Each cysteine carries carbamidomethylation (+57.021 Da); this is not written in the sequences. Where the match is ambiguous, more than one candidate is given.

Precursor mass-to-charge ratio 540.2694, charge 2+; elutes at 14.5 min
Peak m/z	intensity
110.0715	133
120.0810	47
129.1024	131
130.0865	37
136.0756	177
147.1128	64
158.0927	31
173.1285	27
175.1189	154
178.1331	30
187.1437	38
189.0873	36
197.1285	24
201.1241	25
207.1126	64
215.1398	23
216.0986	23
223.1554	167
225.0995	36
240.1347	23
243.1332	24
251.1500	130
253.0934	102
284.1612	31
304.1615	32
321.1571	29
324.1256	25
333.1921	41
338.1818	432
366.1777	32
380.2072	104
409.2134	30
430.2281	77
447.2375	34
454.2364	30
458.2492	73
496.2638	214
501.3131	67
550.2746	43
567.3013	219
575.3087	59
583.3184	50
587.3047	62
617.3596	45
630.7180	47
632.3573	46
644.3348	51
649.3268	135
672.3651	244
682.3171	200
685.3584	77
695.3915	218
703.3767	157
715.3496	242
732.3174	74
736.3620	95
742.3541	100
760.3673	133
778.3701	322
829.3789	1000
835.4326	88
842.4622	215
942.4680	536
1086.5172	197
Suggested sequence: HLFGTADYR (firm)
Precursor mass error: +4.3 ppm | Backbone bonds with an ion: 5 of 8 | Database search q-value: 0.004 | Source protein: 4-alpha-glucanotransferase (PPAR00522_LOCUS18059, A0A7S0VKA6) | Protein positions: 64-72 | Neutral mass: 1078.524 Da | Residues whose order the peaks leave open: G4-D7
Assignments: y7 829.3789; y8 942.4680; y2 338.1818; y6 682.3171; imm Y 136.0756; a2 223.1554; y1 175.1189; imm H 110.0715; b2 251.1500; b3-H2O 380.2072; b7 742.3541; imm F 120.0810; y1-NH3 158.0927; y2-NH3 321.1571

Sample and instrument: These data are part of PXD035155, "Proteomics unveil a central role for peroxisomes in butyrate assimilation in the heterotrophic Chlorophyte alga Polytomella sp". The material is from Polytomella sp. SAG 198.80. Experimental condition: strain: SAG 198.80; material: cells; medium: HBP medium with butyrate (1 gC/L); time: exponential growth phase. Digestion: trypsin. Instrument for these spectra: Q Exactive HF.